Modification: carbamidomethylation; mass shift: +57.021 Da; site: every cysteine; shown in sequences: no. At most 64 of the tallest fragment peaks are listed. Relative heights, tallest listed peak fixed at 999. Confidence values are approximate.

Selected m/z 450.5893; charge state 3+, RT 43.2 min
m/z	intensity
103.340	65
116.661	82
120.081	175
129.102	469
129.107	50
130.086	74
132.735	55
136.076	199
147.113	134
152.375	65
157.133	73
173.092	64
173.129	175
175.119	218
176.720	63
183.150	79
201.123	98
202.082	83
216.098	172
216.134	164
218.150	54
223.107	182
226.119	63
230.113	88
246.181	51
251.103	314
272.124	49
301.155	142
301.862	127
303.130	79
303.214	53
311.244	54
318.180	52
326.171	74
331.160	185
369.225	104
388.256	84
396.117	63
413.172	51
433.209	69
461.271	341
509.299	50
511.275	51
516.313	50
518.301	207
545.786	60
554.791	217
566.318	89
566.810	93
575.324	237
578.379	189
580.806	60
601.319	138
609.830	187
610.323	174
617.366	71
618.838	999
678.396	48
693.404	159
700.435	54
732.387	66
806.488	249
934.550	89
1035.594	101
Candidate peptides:
  ISNTQLN[Deamidated]KFRK	99%
Modified residues: deamidation on N7 | Molecular formula: C59H100N18O18 | Precursor error: -0.2 ppm | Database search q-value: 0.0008 | Measured neutral mass: 1348.746 Da | Stretches of unproven order: K8-F9
Identified fragments:
618.838 y10^2+
129.102 y1-18
806.488 y6
575.324 y9^2+
518.301 y8^2+
578.379 y4
609.830 y10-18^2+
120.081 imm(F)
173.129 a2
610.323 y10-17^2+
216.098 internal NT
693.404 y5
147.113 y1
1035.594 y8
201.123 b2
566.810 y9-17^2+
934.550 y7
566.318 y9-18^2+
230.113 internal TQ
202.082 internal SN
303.130 internal SNT
130.086 y1-17
303.214 y2
509.299 y8-18^2+

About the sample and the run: Derived from Stylophora pistillata. Conditions of this sample: material: skeleton (cleaned skeletal powder); treatment: BS3 cross-linking; extract: EDTA-soluble skeletal organic matrix. The proteins were cleaved with trypsin. These spectra were measured on Q Exactive HF.